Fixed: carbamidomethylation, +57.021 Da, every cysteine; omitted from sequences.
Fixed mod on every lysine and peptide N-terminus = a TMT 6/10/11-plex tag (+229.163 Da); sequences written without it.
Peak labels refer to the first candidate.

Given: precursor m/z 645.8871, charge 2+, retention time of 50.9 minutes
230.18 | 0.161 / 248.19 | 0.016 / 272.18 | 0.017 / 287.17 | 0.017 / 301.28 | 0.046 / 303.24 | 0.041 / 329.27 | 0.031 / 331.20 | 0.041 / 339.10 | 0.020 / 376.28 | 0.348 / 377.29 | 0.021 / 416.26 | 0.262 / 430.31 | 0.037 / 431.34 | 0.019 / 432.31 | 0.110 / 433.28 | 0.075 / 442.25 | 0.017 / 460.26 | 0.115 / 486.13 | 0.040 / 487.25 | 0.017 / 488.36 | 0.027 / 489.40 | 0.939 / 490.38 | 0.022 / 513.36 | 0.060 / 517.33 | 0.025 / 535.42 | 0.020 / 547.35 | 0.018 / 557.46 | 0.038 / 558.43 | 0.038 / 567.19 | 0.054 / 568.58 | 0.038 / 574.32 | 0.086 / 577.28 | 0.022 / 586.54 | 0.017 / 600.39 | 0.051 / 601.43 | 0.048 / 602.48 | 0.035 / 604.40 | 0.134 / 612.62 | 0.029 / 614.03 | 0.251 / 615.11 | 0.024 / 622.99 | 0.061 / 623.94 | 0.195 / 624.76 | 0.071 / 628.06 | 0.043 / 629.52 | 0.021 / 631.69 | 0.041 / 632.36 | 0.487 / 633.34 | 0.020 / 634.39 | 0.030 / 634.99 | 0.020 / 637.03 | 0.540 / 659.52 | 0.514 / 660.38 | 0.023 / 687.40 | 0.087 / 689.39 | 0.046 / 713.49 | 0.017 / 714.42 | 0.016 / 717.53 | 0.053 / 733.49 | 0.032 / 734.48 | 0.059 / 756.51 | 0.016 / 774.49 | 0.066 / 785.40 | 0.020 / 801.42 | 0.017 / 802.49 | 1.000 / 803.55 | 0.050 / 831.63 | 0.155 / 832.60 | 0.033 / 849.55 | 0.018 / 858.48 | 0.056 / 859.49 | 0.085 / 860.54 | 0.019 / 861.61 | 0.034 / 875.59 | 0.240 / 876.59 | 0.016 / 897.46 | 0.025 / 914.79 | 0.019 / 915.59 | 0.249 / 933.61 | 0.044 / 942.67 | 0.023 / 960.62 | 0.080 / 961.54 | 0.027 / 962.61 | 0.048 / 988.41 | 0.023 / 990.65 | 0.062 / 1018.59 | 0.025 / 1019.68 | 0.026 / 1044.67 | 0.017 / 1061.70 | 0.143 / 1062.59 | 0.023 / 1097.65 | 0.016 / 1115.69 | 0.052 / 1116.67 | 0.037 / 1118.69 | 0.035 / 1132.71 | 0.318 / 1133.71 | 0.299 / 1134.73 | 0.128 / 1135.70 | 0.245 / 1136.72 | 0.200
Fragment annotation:
802.49	b5
489.40	y2
637.03	precursor-18^2+
376.28	y1
416.26	y5^2+
915.59	b6
831.63	y5
604.40	y3
460.26	b2
432.31	a2
687.40	b4
574.32	b3
960.62	y6
717.53	y4
803.55	b5 iso1
331.20	b1
303.24	a1
832.60	y5 iso1
961.54	y6 iso1
897.46	b6-18
490.38	y2 iso1
377.29	y1 iso1
ID: TENIDIK
Estimated probability: 99%
Modified residues: only the fixed ones
Theoretical neutral mass: 1289.7597 Da
Precursor mass error: -0.0 ppm
Share of listed intensity explained: 45%
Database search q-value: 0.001
Source protein: Geranylgeranyl pyrophosphate synthase (GGPS1, O95749)
Location: 238-244
Precursor neutral mass: 1289.760 Da

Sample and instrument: The specimen is from Homo sapiens. Experimental condition: run type: fraction series; strain: Jurkat; material: cells; health: T-cell acute lymphoblastic leukemia cell line; time: 4 hours; tmt channels: vehicle (DMSO) x3, ALV1 1 µM, ALV2 1 µM; fraction: 17. The digesting enzyme was trypsin. Data were collected with CID fragmentation on Orbitrap Fusion Lumos. Fragment m/z values are accurate only to about 0.5.